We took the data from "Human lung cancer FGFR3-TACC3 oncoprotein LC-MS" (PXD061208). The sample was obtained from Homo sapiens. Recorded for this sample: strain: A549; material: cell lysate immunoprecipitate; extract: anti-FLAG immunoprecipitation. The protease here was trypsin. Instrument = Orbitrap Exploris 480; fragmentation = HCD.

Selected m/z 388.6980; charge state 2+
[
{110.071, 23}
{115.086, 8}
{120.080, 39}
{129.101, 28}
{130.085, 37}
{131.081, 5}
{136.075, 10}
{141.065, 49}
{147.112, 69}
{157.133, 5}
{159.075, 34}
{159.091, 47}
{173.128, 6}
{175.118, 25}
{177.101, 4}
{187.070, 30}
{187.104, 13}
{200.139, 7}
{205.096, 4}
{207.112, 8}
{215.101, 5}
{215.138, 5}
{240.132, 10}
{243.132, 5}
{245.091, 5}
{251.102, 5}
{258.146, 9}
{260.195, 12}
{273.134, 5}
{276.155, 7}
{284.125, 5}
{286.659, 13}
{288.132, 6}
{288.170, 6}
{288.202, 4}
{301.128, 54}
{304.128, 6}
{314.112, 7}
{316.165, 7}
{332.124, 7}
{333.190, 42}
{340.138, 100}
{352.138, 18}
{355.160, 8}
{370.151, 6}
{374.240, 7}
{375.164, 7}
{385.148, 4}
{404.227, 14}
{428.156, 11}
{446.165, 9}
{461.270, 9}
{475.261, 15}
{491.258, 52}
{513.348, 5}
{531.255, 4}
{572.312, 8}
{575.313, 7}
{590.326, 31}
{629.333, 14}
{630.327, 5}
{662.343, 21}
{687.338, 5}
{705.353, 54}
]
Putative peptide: ADVSAWK (high, 99%)
Error: -6.4 ppm | Bond coverage: 6 of 6 | From protein: ATP-dependent RNA helicase DDX24 (DDX24, Q9GZR7)
Ions assigned: 129.101 -> y1-H2O; 130.085 -> y1-NH3; 147.112 -> y1; 159.075 -> a2; 159.091 -> imm(W); 187.070 -> b2; 215.101 -> DV internal; 258.146 -> a3; 286.659 -> y5-H2O²⁺; 316.165 -> y2-NH3; 333.190 -> y2; 355.160 -> b4-H2O; 404.227 -> y3; 491.258 -> y4; 572.312 -> y5-H2O; 590.326 -> y5; 687.338 -> y6-H2O; 705.353 -> y6